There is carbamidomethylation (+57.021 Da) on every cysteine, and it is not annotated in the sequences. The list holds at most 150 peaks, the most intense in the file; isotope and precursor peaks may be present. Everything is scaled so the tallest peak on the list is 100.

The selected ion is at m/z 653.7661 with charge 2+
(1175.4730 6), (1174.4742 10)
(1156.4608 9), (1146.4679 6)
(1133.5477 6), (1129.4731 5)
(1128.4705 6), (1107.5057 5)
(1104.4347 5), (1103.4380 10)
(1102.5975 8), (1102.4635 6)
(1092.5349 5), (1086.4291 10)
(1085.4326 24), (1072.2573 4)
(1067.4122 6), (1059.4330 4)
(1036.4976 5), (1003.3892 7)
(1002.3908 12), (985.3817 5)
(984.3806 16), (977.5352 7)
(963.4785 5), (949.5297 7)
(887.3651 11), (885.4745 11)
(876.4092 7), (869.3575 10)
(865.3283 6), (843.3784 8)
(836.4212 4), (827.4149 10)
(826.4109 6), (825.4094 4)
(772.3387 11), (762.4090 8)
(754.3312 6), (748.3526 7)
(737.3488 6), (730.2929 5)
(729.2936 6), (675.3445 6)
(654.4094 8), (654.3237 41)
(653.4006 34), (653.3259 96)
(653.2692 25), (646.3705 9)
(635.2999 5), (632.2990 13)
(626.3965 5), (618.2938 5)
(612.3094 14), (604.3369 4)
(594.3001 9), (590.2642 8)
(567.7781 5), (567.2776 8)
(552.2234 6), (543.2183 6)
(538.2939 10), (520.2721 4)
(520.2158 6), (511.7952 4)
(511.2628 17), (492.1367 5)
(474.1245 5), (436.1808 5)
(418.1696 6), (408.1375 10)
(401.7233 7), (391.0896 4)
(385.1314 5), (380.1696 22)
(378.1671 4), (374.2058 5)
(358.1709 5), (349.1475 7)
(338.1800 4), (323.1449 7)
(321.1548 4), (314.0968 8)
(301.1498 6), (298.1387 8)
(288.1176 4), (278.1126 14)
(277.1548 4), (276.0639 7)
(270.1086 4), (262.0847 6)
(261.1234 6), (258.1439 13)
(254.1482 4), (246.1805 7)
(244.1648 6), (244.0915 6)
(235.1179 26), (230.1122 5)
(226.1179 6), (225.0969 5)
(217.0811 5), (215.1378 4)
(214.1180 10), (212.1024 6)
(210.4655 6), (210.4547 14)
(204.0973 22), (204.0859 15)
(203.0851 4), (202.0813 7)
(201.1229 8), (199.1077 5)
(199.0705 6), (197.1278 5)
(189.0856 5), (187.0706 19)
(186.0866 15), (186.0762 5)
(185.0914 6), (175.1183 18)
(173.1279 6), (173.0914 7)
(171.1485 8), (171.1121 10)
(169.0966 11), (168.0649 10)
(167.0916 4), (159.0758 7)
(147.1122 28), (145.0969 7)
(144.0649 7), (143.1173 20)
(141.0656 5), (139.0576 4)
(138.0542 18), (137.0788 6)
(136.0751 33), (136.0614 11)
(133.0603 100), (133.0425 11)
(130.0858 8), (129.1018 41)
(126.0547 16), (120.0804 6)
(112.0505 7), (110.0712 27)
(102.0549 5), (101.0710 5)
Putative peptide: HPYLTCDDTAN (confidence 90%)
Modified residues: only the fixed ones; Chemical formula: C54H79N15O21S; Theoretical neutral mass: 1305.5296 Da; Share of listed intensity explained: 33%; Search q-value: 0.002; Protein: Hsp90 chaperone protein kinase-targeting subunit (LOC116294142, A0A6P8HY62); Observed mass: 1305.518 Da; Cleavage: one end was not made by the enzyme; Stretches of unproven order: H1-P2, Y3-L4
Assigned peaks: 110.0712 immonium H, 133.0425 immonium C(cam), 133.0603 y1, 136.0751 immonium Y, 137.0788 immonium Y iso1, 186.0866 y2-18, 187.0706 y2-17, 204.0973 y2, 235.1179 b2, 288.1176 y3-17, 374.2058 internal PYL, 380.1696 b3-18, 391.0896 internal CDD, 492.1367 internal TCDD, 511.2628 b4, 543.2183 b9-18^2, 552.2234 b9^2, 594.3001 b5-18, 612.3094 b5, 754.3312 b6-18, 772.3387 b6, 869.3575 b7-18, 887.3651 b7, 984.3806 b8-18, 985.3817 b8-18 iso1, 1002.3908 b8, 1003.3892 b8 iso1, 1085.4326 b9-18, 1086.4291 b9-18 iso1, 1103.4380 b9, 1104.4347 b9 iso1, 1156.4608 b10-18, 1174.4742 b10, 1175.4730 b10 iso1

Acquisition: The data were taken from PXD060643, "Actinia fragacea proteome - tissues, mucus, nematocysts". Source species: Actinia fragacea. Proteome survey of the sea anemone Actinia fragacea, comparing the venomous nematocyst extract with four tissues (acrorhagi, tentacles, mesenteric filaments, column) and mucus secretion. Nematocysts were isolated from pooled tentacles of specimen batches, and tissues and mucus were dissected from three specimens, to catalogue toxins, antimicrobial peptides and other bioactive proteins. Sample details: extract: SDT buffer protein extract, trypsin digest. Peptides were generated by digestion with trypsin. Instrument: Q Exactive HF, HCD.